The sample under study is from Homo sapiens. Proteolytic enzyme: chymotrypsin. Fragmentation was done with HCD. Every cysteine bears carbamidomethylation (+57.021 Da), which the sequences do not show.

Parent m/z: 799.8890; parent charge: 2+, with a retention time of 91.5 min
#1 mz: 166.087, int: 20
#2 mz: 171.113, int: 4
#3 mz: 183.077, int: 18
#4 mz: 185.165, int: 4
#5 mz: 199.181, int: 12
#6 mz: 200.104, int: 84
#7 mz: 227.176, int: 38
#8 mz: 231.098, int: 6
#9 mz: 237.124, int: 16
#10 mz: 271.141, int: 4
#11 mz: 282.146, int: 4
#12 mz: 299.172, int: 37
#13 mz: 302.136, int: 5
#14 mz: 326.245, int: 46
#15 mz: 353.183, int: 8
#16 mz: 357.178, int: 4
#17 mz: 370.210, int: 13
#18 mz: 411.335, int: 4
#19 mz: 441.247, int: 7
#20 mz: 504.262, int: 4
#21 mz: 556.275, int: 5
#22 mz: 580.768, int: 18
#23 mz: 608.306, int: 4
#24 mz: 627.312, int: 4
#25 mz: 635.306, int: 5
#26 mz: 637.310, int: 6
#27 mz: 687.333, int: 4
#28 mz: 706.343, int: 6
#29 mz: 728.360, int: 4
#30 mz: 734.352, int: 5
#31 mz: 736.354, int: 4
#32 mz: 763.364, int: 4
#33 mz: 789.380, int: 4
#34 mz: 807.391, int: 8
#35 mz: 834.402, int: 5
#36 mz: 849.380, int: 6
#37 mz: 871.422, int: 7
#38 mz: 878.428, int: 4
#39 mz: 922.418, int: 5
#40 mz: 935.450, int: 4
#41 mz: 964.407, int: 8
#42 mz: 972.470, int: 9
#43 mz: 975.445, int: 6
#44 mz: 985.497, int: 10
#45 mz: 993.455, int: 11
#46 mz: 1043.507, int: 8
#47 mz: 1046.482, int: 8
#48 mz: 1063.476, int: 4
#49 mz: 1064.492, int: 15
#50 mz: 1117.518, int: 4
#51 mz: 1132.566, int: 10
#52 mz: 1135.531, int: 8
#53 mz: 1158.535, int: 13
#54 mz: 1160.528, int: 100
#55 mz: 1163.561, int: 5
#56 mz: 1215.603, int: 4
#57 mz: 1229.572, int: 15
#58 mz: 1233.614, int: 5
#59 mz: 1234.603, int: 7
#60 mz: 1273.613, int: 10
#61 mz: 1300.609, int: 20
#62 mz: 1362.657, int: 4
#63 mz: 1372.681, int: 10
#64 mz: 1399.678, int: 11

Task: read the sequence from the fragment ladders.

From precursor m/z 799.8890 and charge 2+, the neutral mass comes to 1597.763 Da.

y series, read from the C-terminus, beginning at water plus a proton (19.018):
y1 166.087: +147.069 = F
y2 237.124: +71.037 = A
y? 871.422: +634.298 = a gap (residues unknown)
y? 972.470: +101.048 = T
y? 1043.507: +71.037 = A
y? 1158.535: +115.028 = maybe D
y? 1229.572: +71.037 = A
y? 1300.609: +71.037 = A
y? 1399.678: +99.069 = V
From the final y ion to the whole peptide (MH+): 199.09 = a mass that would fit A + Q

From the N-terminus, the b series, with one proton (1.007) as its origin:
b2 200.104: +199.097 = a mass that would fit A + Q
b3 299.172: +99.068 = V
b4 370.210: +71.038 = A
b5 441.247: +71.037 = A
b6 556.275: +115.028 = maybe D
b7 627.312: +71.037 = A
b8 728.360: +101.048 = T
b10 985.497: +257.137 = a mass that would fit E + K, or R + T
b11 1132.566: +147.069 = F
b12 1233.614: +101.048 = T
b13 1362.657: +129.043 = E
From the end of the b ladder to the whole peptide (MH+, less water): 218.10 = a mass that would fit A + F

Reading, N- to C-terminus: [199.097 Da]VAA[115.028 Da]AT[257.137 Da]FTEAF (unresolved stretches are given as masses).

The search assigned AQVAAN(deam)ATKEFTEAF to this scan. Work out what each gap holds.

199.097 Da is AQ, whose residues add up to 199.096.
115.028 Da is N(deam), whose residues add up to 115.027.
257.137 Da is KE, whose residues add up to 257.138.
Peptide mass: 1597.762 Da (calculated).

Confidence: 99%
Ions assigned: y1 (166.087) | int VA (171.113) | b2-NH3 (183.077) | b2 (200.104) | int TE (231.098) | y2 (237.124) | b3-NH3 (282.146) | b3 (299.172) | int TEA (302.136) | b4-NH3 (353.183) | int VAAN(deam) (357.178) | b4 (370.210) | b5 (441.247) | b6 (556.275) | b12-H2O^2+ (608.306) | b7 (627.312) | b8 (728.360) | y7 (871.422) | y8 (972.470) | b10 (985.497) | y9 (1043.507) | b11 (1132.566) | y10 (1158.535) | b12-H2O (1215.603) | y11 (1229.572) | b12 (1233.614) | y12 (1300.609) | b13 (1362.657) | y13 (1399.678)